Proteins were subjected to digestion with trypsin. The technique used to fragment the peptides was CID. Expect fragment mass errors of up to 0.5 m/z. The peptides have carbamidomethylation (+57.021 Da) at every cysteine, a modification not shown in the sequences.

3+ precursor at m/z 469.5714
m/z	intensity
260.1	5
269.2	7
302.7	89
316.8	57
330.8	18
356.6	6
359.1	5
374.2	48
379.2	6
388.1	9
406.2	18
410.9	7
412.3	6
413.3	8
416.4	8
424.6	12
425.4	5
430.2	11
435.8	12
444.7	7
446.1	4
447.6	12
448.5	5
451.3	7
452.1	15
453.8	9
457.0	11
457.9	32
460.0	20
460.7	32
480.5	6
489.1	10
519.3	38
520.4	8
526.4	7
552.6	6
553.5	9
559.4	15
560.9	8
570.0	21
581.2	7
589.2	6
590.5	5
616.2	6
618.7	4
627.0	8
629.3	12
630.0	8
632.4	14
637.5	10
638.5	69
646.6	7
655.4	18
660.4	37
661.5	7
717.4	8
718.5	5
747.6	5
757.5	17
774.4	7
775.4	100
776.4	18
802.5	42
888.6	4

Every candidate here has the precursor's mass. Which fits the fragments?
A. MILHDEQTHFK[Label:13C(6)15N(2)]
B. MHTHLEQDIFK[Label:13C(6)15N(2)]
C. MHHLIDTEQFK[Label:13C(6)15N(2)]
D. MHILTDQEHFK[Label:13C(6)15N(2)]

C. Looking at matched b and y ions, we get 5 for A, 7 for B, 23 for C and 9 for D.

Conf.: 99%
Peaks accounted for: 269.2 = b2, 316.8 = b5(2+), 330.8 = y5(2+), 374.2 = b6(2+), 388.1 = y6(2+) or b3-18, 406.2 = b3, 412.3 = y3-18, 413.3 = y3-17, 424.6 = b7(2+), 430.2 = y3, 435.8 = y7-18(2+), 444.7 = y7(2+), 489.1 = b8(2+), 519.3 = b4, 520.4 = b4+i, 553.5 = b9(2+), 559.4 = y4, 560.9 = y9-18(2+), 570.0 = y9(2+), 627.0 = b10(2+), 632.4 = b5, 638.5 = y10(2+), 660.4 = y5, 661.5 = y5+i, 775.4 = y6, 776.4 = y6+i, 888.6 = y7